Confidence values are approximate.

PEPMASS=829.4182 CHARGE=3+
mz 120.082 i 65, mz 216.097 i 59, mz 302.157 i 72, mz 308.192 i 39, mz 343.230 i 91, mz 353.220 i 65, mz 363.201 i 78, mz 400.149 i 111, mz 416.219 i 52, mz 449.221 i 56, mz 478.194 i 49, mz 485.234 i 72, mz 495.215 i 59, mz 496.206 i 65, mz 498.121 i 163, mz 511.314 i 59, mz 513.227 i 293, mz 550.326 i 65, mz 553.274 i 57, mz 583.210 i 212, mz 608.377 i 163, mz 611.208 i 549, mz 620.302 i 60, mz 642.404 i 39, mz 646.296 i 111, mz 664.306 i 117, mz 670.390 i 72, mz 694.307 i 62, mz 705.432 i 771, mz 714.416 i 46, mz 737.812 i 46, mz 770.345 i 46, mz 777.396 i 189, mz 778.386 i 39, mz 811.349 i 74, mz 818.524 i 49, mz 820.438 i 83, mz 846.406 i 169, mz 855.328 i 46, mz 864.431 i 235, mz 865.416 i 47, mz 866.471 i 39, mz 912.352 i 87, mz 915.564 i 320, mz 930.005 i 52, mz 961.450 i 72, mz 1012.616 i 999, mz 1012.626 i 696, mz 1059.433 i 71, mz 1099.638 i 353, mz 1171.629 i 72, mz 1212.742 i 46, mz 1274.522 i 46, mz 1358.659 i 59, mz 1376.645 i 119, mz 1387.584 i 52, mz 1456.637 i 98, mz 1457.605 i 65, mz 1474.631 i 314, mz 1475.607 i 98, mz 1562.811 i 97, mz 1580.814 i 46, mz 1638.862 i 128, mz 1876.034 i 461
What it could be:
1. SQS[Phospho]DIPFGFSQLSPPLPPPAPVK, probability 0.75
2. S[Phospho]QSDIPFGFSQLSPPLPPPAPVK, probability 0.25
Interpreted peaks (top candidate): 120.082 imm. F, 216.097 b(2), 343.230 y(3), 353.220 y(7)^2+, 363.201 int. PPPA, 400.149 b(4)-98, 449.221 int. PFGF, 498.121 b(4), 511.314 y(5), 513.227 b(5)-98, 550.326 y(11)^2+, 583.210 a(5), 608.377 y(6), 611.208 b(5), 664.306 int. PFGFSQ, 705.432 y(7), 714.416 y(14)^2+, 818.524 y(8), 855.328 b(7), 912.352 b(8), 915.564 y(9), 930.005 y(18)-17^2+, 961.450 b(9)-98, 1012.616 y(10), 1059.433 b(9), 1099.638 y(11), 1212.742 y(12), 1274.522 b(11), 1376.645 b(13)-98, 1387.584 b(12), 1456.637 b(13)-18, 1457.605 b(13)-17, 1474.631 b(13), 1876.034 y(18)

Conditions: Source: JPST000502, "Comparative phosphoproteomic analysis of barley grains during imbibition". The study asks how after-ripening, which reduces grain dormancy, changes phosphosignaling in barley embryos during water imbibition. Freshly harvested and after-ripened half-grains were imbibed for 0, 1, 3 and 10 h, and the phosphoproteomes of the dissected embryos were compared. Sample conditions: organism: Hordeum vulgare; strain: Golden Promise; material: embryo; extract: phosphopeptide enrichment (HAMMOC, titania). Digestion of the proteins employed trypsin. Analysis was carried out on TripleTOF 5600.